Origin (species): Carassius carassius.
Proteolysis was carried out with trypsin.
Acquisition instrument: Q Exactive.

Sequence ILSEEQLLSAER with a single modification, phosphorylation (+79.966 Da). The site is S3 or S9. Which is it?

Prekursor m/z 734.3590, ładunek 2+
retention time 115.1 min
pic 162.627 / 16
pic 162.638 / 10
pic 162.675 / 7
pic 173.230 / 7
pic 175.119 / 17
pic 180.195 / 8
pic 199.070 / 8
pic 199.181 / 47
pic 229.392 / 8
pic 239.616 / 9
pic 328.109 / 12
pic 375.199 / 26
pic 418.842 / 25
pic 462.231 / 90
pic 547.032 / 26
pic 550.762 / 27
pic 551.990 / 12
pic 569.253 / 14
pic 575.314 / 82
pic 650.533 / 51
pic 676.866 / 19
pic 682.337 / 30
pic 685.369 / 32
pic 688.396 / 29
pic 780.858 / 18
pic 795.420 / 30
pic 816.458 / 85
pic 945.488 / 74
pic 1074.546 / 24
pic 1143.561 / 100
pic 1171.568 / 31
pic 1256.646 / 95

Looking at y4 at 462.231, y5 at 575.314 and y7 at 816.458, the match is with S3, not with S9. S3 bears the modification, and the peptide is ILS[Phospho]EEQLLSAER.

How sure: very strong, 99%
Fragment assignments: y10-H3PO4 1143.561, y11-H3PO4 1256.646, y4 462.231, y7 816.458, y5 575.314, a2 199.181, parent-H3PO4^2 685.369, b7-H3PO4 795.420, b6-H3PO4 682.337, y6 688.396, y3 375.199, y9 1074.546, y1 175.119